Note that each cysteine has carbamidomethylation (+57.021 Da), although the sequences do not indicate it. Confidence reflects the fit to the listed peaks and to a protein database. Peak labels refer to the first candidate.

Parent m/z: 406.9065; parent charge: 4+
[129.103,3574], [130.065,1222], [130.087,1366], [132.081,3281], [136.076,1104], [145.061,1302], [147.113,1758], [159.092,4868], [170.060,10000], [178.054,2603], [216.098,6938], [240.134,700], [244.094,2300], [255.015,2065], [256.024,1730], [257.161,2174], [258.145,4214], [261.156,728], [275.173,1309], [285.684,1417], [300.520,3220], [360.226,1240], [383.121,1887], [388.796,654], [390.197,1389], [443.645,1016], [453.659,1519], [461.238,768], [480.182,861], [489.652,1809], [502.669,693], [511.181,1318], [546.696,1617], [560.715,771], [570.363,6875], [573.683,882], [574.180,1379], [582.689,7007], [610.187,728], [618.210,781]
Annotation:
147.113 → y1 +K
275.173 → y2 +Q
390.197 → y3 +D
461.238 → y4 +A
560.715 → y9^2
129.103 → y1-18
130.087 → y1-17
257.161 → y2-18
258.145 → y2-17
136.076 → immonium Y
159.092 → immonium W
Proposed sequence: WCGTTQNYDADQK + a calcium ion in place of two protons (+37.947 Da) (site open)
Certainty: 0.40
Other contenders: something unlisted (0.60)
Precursor neutral mass: 1623.597 Da

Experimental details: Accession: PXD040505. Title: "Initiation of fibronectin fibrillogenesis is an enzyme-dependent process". The origin of the sample is Homo sapiens. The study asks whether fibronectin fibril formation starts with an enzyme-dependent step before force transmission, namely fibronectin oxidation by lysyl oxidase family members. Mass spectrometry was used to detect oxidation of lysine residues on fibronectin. For digestion, trypsin was used. Fragmentation method: HCD.